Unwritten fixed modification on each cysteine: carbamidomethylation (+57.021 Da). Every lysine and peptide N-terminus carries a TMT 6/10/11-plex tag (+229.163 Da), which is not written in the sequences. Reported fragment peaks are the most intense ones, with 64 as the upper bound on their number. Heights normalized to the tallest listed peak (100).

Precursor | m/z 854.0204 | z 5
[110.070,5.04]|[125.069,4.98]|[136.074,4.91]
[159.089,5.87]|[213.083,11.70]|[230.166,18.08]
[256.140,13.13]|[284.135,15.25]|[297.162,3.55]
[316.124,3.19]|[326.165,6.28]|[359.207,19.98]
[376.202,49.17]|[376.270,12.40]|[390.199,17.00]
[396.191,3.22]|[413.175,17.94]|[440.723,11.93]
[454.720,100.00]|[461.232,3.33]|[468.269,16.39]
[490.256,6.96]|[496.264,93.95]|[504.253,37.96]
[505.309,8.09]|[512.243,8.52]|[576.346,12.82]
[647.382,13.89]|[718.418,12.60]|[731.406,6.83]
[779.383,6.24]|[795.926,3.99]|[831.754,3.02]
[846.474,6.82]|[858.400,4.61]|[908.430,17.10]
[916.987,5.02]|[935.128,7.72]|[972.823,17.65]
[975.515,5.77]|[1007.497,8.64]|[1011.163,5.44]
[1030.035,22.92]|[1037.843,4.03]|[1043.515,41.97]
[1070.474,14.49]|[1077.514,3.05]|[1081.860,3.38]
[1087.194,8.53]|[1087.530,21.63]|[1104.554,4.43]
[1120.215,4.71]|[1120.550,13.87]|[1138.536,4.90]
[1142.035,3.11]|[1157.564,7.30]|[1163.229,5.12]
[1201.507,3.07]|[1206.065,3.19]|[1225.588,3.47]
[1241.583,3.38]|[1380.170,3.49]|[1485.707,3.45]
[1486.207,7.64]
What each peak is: 376.27 = y1 +K | 505.31 = y2 +E | 576.35 = y3 +A | 647.38 = y4 +A | 718.42 = y5 +A | 846.47 = y6 +Q | 975.52 = y7 +E | 1104.55 = y8 +E | 731.41 = y9^2 +K | 795.93 = y10^2 +E | 916.99 = y12^2 +EI | 1030.04 = y14^2 +PE | 831.75 = y17^3 +YRD | 935.13 = y19^3 +YF | 972.82 = y20^3 +L | 1011.16 = y21^3 +D | 1043.52 = y22^3 +P | 1087.19 = y23^3 +M | 1120.22 = y24^3 +V | 1163.23 = y25^3 +E | 359.21 = b1 +E | 496.26 = b2 +H | 297.16 = b3^2 +P | 390.20 = b4^2 +W | 908.43 = b5 +E | 454.72 = b5^2 | 1007.50 = b6 +V | 504.25 = b6^2 | 1138.54 = b7 +M | 1087.53 = y8-NH3 | 468.27 = a2 | 213.08 = int. PD | 256.14 = int. PW-CO | 284.14 = int. PW | 316.12 = int. WE | 326.17 = int. PDL | 413.18 = int. PWE | 512.24 = int. PWEV | 110.07 = imm(H) | 136.07 = imm(Y) | 159.09 = imm(W) | 230.17 = whole tag | 1120.55 = y24^3 isotope
Peptide call: EHPWEVMPDLYFYRDPEEIEKEEQAAAEK (0.99)
Mods: only the fixed ones; Formula: C185[13C]12H292N41[15N]3O59S; Calculated mass: 4265.1236 Da; Explained intensity: 81%; Bond coverage: 23 of 28; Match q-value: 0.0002; Source protein: Small ribosomal subunit protein uS2 (Rpsa, P14206); Residues: 192-220; Protein's organism: Mus musculus; Observed mass: 4265.066 Da

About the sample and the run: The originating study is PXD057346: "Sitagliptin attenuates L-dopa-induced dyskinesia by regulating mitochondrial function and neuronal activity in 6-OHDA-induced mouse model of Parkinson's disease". Sample: Mus musculus. Experimental condition: run type: fraction series; material: striatum; mixed conditions: vehicle + L-dopa and sitagliptin + L-dopa; fraction: fraction 11. Cleavage enzyme: trypsin. Instrument: Orbitrap Exploris 240; fragmentation: HCD.